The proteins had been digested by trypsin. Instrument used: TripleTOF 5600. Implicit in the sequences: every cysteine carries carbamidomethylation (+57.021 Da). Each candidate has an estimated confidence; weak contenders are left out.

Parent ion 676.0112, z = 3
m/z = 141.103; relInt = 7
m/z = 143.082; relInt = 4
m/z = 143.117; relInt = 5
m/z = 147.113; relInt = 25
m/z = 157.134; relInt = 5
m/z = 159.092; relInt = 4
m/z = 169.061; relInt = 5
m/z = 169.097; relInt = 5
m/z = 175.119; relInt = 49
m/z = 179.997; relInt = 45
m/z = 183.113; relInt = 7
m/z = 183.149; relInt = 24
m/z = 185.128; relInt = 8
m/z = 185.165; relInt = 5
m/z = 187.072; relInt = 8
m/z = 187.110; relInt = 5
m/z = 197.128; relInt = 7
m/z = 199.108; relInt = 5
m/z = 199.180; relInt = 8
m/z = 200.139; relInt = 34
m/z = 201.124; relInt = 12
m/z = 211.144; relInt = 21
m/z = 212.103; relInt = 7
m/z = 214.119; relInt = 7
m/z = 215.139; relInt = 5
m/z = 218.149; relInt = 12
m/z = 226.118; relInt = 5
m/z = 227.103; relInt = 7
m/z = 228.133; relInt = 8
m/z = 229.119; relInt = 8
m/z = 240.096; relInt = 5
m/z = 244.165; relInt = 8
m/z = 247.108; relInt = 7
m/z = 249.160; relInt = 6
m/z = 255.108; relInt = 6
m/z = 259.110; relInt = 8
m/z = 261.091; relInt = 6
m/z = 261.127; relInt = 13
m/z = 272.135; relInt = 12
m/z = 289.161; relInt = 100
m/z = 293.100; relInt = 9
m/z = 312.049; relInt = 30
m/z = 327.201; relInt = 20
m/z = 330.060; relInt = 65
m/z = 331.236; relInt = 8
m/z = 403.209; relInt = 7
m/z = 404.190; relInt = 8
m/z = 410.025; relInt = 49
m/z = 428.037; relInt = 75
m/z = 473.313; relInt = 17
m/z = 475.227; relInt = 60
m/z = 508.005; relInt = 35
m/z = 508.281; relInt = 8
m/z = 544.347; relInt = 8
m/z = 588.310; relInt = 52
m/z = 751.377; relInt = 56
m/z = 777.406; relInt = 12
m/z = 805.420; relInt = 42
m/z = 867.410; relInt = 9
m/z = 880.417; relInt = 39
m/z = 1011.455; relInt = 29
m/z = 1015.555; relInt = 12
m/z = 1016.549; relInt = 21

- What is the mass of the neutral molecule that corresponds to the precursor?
  In daltons, 2025.012, from (m/z − 1.00728) × 3.

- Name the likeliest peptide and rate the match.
  KQQSVYAPLMEYIADNR, probability 0.90

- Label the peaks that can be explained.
  289.161 y2; 475.227 y4; 751.377 y6; 588.310 y5; 175.119 y1; 805.420 b7; 880.417 y7; 1011.455 y8; 272.135 y2-NH3; 1015.555 b9; 508.281 b9^2; 404.190 y3; 403.209 b7^2

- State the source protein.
  Acid stress protein IbaG (yrbA, A6TEK9), residues 45 to 61.

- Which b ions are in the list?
  b7 and b9.

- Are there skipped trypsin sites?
  1 skipped, after K1.